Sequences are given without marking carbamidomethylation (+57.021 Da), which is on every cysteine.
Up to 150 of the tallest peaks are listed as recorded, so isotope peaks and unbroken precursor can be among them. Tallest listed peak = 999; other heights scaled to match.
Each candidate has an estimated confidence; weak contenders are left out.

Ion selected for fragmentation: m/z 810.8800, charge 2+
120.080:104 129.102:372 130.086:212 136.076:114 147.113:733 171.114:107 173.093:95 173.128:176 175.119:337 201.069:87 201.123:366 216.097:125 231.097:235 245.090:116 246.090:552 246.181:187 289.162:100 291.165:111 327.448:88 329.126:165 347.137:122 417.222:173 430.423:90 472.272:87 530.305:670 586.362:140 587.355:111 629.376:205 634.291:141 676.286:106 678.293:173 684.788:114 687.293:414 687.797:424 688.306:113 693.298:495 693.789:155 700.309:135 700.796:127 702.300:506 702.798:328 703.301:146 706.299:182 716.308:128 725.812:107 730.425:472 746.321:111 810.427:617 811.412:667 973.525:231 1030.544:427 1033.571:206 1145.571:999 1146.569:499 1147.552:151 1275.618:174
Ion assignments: 175.119 [y1], 246.090 [b2], 289.162 [y2], 329.126 [b3-18], 347.137 [b3], 417.222 [y3], 530.305 [y4], 629.376 [y5], 730.425 [y6], 973.525 [y8], 1030.544 [y9], 1145.571 [y10], 1146.569 [y10 isotope]
Candidate: MNTEN[Deamidated]GGWTVIQNR [90%]
Mods: deamidation on N5
Theoretical neutral mass: 1619.7362 Da
Bond coverage: 11 of 13
Protein: Fibrinogen beta chain (FGB, P02675)
Protein positions: 272-285
Organism: Homo sapiens
Observed mass: 1619.745 Da
Residues the ladder does not order: M1-N2, G7-W8

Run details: Taxonomy: Homo sapiens. Recorded for this sample: material: serum antibodies; extract: desmoglein affinity column unbound fraction; method: LC-MS/MS, Q Exactive Plus. Fragmentation = HCD.